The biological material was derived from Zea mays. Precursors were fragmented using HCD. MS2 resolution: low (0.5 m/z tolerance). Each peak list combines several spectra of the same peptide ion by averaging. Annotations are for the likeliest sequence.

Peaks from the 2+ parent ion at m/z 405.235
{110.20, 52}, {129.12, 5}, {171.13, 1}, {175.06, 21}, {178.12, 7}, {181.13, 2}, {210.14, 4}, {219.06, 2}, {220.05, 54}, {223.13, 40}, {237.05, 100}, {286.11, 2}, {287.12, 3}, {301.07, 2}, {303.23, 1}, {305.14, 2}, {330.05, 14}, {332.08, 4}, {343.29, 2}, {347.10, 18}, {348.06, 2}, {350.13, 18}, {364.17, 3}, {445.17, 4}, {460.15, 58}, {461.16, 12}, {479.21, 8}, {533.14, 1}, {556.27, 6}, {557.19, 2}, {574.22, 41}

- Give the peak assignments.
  {"y1": 175.06, "y3": 347.10, "y4": 460.15, "y5^2": 287.12, "b2": 237.05, "b3": 350.13, "y3-17": 330.05, "y5-17": 556.27, "b2-18": 219.06, "b3-18": 332.08, "b4-18": 445.17, "y4+i": 461.16, "y5-17+i": 557.19}

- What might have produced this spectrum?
  * VHLIDGR - 0.90

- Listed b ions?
  b2 and b3.